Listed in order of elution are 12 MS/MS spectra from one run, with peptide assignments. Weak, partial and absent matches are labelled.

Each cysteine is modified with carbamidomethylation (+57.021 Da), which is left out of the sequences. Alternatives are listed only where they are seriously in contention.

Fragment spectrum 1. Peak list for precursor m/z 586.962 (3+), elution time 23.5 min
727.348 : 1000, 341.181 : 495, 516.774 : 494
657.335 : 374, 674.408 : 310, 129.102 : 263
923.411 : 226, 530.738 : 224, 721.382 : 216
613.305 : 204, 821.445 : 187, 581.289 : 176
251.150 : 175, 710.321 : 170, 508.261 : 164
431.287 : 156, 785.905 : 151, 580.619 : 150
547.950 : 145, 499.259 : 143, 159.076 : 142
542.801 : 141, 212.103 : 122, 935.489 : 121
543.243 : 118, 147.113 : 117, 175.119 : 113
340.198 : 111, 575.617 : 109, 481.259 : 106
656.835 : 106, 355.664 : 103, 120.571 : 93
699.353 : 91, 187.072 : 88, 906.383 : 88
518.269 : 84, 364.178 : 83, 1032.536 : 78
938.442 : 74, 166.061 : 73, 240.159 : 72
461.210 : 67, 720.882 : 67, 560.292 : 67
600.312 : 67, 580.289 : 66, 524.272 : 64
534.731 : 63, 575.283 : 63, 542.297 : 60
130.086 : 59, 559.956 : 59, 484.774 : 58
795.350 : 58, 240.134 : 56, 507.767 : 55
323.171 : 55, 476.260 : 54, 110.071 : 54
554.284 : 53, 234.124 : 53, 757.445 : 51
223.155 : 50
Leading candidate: none found

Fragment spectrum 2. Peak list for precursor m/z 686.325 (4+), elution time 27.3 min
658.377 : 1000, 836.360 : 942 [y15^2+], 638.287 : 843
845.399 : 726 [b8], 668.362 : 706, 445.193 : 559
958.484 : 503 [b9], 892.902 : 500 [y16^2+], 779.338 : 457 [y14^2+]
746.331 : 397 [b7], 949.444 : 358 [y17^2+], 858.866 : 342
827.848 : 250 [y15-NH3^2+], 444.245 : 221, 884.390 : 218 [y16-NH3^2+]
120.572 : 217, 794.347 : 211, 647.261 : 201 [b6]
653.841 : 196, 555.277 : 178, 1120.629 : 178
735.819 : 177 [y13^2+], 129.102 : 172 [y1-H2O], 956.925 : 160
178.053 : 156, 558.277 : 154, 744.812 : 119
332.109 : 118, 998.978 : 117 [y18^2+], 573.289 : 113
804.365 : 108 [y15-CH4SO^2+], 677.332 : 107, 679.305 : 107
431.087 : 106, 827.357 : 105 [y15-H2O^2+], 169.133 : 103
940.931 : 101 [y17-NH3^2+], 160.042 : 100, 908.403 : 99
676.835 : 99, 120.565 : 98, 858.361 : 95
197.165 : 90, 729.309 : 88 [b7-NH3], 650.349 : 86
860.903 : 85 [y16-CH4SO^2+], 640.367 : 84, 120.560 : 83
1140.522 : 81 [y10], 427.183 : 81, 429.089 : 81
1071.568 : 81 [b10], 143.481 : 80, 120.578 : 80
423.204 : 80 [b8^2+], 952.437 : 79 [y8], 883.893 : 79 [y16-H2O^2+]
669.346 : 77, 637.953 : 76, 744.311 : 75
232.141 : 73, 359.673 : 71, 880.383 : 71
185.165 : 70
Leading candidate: SKDSNDVVILNSNSESTTGEENKM[Oxidation]K
Posterior probability: 90%
Competing matches: none
Calculated mass: 2741.2661 Da
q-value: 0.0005
From protein: Condensin complex subunit capg-1 (capg-1, G5EFJ4)
Stretches of unproven order: S1-D6, N13-E15, S16-T17, T18-K25

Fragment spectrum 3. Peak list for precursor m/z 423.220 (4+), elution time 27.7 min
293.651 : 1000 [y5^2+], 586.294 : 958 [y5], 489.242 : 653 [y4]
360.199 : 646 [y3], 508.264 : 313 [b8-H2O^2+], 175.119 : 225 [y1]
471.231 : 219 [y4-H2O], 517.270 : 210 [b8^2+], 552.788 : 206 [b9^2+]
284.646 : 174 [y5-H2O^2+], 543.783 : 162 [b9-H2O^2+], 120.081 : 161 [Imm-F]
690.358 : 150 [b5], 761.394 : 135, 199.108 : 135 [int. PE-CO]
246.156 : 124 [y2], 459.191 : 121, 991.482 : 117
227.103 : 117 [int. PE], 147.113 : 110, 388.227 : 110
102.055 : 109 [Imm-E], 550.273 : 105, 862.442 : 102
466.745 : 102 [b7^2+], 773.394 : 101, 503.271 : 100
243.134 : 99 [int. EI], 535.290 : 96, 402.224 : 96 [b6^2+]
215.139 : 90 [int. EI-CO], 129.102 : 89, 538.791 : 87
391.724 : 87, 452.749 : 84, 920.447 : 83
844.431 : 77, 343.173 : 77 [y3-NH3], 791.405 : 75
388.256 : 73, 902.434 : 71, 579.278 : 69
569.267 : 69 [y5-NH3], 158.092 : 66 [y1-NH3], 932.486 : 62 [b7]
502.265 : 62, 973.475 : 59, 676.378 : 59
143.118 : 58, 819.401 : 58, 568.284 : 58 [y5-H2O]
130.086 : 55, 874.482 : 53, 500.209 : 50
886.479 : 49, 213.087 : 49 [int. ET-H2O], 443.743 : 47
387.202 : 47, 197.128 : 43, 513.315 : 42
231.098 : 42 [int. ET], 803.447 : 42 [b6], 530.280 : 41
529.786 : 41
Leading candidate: REKFEIETAPENAR
Posterior probability: 99%
Competing matches: none
Calculated mass: 1688.8482 Da
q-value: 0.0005
From protein: Chromosome condensation protein dpy-27 (dpy-27, P48996)
Stretches of unproven order: R1-E5

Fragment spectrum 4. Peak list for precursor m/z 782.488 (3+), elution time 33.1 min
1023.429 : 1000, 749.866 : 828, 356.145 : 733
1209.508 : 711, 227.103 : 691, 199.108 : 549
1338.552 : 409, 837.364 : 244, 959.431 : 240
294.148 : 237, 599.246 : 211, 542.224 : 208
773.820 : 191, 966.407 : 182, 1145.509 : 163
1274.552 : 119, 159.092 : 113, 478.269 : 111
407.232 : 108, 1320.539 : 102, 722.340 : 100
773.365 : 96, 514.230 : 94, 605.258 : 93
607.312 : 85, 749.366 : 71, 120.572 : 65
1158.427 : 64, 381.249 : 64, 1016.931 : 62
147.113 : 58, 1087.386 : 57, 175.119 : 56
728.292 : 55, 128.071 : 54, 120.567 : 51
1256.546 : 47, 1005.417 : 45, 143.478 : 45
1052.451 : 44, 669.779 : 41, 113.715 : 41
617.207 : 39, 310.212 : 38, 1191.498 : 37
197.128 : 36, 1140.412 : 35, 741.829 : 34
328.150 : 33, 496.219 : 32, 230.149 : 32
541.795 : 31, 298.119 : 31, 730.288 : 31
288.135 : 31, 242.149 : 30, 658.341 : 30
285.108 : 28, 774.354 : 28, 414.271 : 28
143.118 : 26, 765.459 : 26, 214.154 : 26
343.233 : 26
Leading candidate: no reliable match

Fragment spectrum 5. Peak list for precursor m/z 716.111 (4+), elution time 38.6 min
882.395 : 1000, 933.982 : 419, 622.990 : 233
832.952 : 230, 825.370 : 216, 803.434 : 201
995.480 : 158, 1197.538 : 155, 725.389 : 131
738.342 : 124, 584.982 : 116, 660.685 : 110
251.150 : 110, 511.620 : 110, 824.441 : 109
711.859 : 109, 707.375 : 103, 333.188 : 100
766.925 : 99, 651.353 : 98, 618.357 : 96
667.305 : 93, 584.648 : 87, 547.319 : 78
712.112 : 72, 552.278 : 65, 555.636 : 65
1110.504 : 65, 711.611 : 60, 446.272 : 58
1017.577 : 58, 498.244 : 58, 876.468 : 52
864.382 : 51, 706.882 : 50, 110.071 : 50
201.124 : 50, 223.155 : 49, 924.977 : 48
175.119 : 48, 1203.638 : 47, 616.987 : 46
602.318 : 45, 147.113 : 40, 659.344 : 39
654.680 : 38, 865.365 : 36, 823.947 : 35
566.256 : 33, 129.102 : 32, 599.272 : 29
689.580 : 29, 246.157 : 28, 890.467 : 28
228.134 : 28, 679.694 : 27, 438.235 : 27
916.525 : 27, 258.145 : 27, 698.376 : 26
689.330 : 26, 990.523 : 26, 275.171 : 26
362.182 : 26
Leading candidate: unidentified

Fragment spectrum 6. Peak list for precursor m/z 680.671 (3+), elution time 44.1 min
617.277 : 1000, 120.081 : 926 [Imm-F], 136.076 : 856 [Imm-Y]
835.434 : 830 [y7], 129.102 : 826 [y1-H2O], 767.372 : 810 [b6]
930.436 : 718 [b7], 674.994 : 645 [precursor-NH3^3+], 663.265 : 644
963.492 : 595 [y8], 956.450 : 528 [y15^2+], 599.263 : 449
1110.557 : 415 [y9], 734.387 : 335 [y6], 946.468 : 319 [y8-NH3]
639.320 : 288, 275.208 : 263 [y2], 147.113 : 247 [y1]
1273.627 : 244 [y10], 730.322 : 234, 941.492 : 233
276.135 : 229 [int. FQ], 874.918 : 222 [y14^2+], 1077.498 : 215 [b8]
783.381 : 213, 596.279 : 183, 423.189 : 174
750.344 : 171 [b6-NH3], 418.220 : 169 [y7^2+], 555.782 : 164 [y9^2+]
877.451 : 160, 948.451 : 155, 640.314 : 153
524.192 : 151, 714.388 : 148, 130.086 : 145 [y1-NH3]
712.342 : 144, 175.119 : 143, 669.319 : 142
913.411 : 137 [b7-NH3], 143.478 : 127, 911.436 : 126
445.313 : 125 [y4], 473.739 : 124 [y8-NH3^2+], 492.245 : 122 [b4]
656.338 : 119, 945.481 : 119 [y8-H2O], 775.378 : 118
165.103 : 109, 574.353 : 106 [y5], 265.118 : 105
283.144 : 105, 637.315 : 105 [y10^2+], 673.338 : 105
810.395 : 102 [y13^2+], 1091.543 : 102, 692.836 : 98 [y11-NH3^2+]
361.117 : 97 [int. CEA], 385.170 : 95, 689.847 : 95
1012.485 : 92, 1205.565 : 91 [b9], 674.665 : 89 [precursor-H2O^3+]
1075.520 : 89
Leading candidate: KYEAFQYFQTCEAVKK
Posterior probability: 99%
Competing matches: none
Calculated mass: 2038.9822 Da
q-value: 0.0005
From protein: Mitotic chromosome and X-chromosome-associated protein mix-1 (mix-1, Q09591)
Stretches of unproven order: F5-Q6, A13-V14

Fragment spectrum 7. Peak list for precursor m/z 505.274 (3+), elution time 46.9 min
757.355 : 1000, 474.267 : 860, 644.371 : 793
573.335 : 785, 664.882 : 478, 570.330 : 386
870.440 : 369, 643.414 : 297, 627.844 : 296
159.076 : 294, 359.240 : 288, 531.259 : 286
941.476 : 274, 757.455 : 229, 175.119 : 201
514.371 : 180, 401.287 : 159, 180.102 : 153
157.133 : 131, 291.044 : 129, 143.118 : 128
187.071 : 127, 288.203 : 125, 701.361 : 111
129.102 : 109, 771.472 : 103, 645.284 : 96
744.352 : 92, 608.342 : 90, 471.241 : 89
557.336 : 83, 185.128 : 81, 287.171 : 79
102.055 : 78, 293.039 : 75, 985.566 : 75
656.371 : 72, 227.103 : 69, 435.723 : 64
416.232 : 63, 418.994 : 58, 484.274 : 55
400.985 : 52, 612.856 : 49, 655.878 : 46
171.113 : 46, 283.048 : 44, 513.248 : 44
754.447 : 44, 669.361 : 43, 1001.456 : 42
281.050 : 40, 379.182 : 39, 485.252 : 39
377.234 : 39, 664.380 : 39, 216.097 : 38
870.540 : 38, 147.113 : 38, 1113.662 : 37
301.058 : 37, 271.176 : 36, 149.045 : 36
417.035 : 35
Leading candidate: no confident match

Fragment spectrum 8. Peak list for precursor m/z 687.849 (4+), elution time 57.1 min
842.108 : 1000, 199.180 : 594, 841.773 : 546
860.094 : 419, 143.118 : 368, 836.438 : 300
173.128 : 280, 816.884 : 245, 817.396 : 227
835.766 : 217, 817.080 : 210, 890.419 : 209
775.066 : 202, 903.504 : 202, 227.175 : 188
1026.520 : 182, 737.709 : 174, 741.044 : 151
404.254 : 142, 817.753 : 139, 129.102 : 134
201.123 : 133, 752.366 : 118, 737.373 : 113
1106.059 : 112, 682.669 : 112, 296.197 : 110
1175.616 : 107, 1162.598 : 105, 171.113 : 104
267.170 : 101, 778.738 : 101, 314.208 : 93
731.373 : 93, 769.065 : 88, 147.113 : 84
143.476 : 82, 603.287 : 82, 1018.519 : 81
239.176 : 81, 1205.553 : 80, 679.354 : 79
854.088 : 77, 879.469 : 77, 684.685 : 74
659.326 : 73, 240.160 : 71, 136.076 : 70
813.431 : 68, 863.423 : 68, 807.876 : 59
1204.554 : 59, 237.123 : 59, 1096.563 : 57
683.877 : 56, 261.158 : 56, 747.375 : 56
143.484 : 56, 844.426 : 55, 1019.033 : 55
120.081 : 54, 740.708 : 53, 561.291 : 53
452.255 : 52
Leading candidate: unassigned

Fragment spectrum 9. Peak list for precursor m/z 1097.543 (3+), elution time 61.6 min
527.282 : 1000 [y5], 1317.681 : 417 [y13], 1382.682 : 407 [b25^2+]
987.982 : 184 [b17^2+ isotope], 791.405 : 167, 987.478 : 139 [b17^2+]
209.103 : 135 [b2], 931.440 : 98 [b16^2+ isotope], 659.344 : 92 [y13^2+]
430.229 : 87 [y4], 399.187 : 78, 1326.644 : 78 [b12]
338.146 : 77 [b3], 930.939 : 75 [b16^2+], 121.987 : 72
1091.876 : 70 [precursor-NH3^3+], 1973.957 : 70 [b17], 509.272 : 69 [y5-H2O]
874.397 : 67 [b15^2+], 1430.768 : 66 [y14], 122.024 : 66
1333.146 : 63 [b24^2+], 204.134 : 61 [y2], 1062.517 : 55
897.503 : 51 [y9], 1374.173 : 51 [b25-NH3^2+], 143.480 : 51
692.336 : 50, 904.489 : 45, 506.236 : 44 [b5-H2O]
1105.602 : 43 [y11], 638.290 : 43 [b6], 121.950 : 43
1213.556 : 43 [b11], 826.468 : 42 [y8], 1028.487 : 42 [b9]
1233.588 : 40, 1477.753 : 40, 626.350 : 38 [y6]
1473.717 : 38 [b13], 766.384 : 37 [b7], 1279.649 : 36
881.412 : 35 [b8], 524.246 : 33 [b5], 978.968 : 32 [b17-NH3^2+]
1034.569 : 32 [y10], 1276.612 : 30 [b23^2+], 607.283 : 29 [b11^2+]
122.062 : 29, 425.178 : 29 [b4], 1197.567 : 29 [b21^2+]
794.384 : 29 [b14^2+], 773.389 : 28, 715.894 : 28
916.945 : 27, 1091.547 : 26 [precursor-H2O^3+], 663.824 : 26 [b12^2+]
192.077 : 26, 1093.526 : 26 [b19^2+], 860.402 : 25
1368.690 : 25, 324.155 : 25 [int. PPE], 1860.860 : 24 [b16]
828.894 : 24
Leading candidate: AHESVNKDFGQIFNCLLPDAHASLVPPEGK
Posterior probability: 99%
Competing matches: none
Calculated mass: 3289.6190 Da
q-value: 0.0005
From protein: Mitotic chromosome and X-chromosome-associated protein mix-1 (mix-1, Q09591)
Stretches of unproven order: A1-H2, G10-Q11, P18-D19, P27-E28, G29-K30

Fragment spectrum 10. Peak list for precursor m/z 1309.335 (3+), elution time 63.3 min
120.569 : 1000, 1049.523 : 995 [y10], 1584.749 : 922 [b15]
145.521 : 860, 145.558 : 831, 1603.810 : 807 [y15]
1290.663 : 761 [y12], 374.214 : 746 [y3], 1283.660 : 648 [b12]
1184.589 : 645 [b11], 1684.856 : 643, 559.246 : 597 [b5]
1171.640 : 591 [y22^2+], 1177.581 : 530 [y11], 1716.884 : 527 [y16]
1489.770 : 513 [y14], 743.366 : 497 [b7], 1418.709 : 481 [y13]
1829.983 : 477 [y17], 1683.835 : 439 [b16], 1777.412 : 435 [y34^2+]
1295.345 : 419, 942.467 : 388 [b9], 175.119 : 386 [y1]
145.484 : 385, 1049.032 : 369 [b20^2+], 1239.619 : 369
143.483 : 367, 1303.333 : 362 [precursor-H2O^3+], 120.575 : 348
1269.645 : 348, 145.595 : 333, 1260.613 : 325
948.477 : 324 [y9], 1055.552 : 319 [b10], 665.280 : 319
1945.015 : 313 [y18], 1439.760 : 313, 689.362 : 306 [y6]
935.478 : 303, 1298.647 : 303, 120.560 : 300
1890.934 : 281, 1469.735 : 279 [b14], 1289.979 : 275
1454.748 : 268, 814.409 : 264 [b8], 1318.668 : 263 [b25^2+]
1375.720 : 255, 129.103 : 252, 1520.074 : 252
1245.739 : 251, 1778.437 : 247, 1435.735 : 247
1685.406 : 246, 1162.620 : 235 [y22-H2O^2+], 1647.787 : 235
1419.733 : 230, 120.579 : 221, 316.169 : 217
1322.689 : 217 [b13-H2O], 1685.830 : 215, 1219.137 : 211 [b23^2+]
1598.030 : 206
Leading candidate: RSEADALAQLEVGEDVKGIDIINAQLQTSTASIDAQR
Posterior probability: 90%
Competing matches: none
Calculated mass: 3925.0029 Da
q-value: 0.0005
From protein: Chromosome condensation protein dpy-27 (dpy-27, P48996)
Stretches of unproven order: R1-E3, A4-D5, A6-L7, G13-E14, K17-I19, S29-A31, S32-D34, A35-Q36

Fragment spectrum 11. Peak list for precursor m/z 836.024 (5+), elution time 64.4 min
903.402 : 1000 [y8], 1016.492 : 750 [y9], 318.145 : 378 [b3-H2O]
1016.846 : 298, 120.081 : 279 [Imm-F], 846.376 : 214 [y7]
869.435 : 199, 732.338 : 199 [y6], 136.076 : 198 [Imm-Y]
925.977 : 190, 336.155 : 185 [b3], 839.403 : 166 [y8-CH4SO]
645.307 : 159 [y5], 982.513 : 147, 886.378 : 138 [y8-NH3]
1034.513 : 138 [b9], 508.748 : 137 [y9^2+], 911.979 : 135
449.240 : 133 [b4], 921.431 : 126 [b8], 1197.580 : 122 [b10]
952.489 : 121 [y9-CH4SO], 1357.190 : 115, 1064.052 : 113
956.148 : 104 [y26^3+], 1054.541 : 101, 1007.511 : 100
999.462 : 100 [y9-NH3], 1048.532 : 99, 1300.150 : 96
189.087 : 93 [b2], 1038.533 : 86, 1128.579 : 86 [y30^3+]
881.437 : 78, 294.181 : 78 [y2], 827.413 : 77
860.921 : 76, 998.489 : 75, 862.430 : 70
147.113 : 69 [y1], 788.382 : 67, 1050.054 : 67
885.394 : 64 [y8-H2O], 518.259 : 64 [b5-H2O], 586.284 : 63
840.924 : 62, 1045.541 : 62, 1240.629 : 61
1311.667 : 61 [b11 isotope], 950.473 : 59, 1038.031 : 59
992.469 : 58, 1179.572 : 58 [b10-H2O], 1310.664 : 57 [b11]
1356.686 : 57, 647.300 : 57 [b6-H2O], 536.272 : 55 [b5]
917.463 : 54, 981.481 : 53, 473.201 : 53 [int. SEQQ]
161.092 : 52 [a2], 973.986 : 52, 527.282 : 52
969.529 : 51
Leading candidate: STFLSEQQLYLPTLGIENKPHVAFEM[Oxidation]GLLGNSGM[Oxidation]FFK
Posterior probability: 90%
Competing matches: none
Calculated mass: 4175.0748 Da
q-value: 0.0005
From protein: Condensin complex subunit dpy-26 (dpy-26, G5EGE9)
Stretches of unproven order: S1-T2, E6-Q7, P12-L28, G33-F35

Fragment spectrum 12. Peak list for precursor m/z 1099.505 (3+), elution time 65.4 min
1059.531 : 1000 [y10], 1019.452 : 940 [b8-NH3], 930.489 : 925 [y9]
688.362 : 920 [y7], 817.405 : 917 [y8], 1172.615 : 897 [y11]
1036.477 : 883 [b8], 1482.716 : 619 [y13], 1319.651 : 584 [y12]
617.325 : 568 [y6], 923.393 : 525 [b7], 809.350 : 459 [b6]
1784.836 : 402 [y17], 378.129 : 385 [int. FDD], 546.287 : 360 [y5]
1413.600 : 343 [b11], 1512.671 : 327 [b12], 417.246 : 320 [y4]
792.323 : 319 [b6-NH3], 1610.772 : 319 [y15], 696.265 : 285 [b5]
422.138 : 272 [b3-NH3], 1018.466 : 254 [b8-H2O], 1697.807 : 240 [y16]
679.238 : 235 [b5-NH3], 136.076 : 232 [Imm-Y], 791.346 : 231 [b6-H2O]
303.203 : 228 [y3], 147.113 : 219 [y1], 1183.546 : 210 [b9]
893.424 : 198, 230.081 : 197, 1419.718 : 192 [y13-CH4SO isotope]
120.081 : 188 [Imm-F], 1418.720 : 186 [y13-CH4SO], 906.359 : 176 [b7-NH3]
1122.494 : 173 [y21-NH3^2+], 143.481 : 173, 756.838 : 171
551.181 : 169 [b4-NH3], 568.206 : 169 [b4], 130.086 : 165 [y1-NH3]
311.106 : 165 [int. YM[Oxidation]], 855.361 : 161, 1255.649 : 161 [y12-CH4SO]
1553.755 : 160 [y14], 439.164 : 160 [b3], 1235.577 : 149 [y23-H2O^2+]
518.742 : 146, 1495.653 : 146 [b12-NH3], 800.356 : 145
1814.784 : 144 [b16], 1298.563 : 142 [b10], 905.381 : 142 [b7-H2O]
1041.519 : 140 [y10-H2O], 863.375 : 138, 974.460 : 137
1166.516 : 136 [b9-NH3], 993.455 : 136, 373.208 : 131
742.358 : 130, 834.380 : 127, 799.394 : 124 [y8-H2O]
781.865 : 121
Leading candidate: QYM[Oxidation]EQLNIFDDVSSGAYM[Oxidation]LELEAAENGVK
Posterior probability: 99%
Competing matches: none
Calculated mass: 3295.4901 Da
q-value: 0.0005
From protein: Chromosome condensation protein dpy-27 (dpy-27, P48996)
Stretches of unproven order: Q1-M3, G27-V28

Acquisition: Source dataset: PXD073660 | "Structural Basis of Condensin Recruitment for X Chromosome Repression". Sample: Caenorhabditis elegans. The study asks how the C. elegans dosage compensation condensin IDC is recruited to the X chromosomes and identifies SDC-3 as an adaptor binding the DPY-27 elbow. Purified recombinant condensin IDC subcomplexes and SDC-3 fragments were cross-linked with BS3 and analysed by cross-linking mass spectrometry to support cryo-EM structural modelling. Recorded for this sample: treatment: BS3 cross-linking; dose: 0.5 mM BS3; extract: in-gel trypsin digest of cross-linked bands. The digestion used trypsin. Instrument of acquisition: Orbitrap Ascend.